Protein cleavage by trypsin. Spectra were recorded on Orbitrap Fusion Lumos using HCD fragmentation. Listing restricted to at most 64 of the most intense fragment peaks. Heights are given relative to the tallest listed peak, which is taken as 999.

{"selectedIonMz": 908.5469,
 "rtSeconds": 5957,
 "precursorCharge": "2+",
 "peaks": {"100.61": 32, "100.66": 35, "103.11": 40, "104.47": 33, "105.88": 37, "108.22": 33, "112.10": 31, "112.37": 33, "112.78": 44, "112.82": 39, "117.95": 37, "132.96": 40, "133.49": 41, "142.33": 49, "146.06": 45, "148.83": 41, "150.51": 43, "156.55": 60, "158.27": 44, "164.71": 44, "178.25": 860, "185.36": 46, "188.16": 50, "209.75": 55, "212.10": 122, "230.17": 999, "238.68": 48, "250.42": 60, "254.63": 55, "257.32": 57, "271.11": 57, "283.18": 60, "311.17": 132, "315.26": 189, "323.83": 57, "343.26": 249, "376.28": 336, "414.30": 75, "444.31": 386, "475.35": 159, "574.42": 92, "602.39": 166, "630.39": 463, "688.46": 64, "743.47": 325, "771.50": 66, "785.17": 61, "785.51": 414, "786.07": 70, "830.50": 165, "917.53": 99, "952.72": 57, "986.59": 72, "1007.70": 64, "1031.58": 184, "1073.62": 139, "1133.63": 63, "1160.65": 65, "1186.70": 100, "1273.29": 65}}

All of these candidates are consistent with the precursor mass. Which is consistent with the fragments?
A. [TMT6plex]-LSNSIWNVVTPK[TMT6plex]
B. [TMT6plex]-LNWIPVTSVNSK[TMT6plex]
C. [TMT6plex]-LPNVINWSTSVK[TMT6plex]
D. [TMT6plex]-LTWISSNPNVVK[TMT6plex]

D; [TMT6plex]-LTWISSNPNVVK[TMT6plex]. For the b and y ions, the match counts are 2 for A, 2 for B, 3 for C and 15 for D.

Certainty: confident, 99%
Labelled peaks:
376.28 y1 +K[TMT6plex]
475.35 y2 +V
574.42 y3 +V
688.46 y4 +N
785.51 y5 +P
986.59 y7 +SN
1073.62 y8 +S
1186.70 y9 +I
343.26 b1 +[TMT6plex]-L
444.31 b2 +T
630.39 b3 +W
743.47 b4 +I
830.50 b5 +S
917.53 b6 +S
1031.58 b7 +N
315.26 a1
602.39 a3
212.10 int(NP)
311.17 int(PNV)
230.17 intact tag